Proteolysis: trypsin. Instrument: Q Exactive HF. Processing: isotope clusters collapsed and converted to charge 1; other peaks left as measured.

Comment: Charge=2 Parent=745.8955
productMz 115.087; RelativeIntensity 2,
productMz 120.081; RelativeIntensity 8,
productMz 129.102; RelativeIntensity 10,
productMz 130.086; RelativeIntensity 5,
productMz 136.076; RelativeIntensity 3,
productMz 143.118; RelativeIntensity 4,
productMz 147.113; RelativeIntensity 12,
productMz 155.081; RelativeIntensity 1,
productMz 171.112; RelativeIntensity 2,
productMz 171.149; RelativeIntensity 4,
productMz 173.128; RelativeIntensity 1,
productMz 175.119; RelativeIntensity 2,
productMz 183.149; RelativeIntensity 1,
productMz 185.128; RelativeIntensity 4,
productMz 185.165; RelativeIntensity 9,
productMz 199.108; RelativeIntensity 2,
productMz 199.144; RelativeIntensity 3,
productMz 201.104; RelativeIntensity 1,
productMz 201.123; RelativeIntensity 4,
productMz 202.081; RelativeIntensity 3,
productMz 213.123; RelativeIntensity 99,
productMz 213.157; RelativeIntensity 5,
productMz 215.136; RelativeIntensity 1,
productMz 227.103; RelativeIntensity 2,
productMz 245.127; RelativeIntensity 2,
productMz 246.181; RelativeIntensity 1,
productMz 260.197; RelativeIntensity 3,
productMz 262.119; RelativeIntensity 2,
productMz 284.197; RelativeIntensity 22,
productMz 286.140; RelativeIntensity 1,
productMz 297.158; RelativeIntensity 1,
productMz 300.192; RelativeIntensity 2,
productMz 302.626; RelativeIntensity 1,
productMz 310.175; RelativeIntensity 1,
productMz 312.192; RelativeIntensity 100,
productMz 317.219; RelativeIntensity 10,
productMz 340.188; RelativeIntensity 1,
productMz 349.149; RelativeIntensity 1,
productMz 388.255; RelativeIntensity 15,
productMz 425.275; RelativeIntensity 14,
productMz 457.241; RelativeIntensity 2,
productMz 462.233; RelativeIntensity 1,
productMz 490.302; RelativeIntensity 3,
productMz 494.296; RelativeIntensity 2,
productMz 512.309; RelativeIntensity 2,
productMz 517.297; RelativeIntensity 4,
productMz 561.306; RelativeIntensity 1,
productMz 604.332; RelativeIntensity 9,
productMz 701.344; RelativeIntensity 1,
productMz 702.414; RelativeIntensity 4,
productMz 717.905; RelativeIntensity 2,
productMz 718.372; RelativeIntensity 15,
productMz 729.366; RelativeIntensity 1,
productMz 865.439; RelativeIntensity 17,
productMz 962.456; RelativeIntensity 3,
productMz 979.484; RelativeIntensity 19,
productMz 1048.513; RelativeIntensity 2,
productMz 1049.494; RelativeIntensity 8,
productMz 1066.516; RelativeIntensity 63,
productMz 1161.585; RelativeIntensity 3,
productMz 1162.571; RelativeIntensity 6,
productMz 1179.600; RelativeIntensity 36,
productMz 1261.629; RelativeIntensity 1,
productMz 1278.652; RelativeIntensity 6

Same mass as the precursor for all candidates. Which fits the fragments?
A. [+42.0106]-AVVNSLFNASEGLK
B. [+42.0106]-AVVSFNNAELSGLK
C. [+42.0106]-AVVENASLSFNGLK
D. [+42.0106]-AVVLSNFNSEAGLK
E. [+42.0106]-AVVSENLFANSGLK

D
The b and y ion matches total 10 for A, 7 for B, 7 for C, 15 for D and 7 for E.

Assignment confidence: almost certain
What each peak is: 147.11 -> y1; 260.20 -> y2; 317.22 -> y3; 388.26 -> y4; 517.30 -> y5; 604.33 -> y6; 718.37 -> y7; 865.44 -> y8; 979.48 -> y9; 1066.52 -> y10; 1179.60 -> y11; 213.12 -> b2; 312.19 -> b3; 425.28 -> b4; 512.31 -> b5; 129.10 -> y1-H2O; 130.09 -> y1-NH3; 300.19 -> y3-NH3; 701.34 -> y7-NH3; 962.46 -> y9-NH3; 1048.51 -> y10-H2O; 1049.49 -> y10-NH3; 1161.59 -> y11-H2O; 1162.57 -> y11-NH3; 494.30 -> b5-H2O; 185.13 -> a2; 284.20 -> a3; 143.12 -> internal GL-CO; 171.11 -> internal GL; 171.15 -> internal VV-CO; 173.13 -> internal LS-CO; 199.14 -> internal VV; 201.12 -> internal LS; 202.08 -> internal SN; 262.12 -> internal NF; 349.15 -> internal SNF; 462.23 -> internal LSNF; 120.08 -> F immonium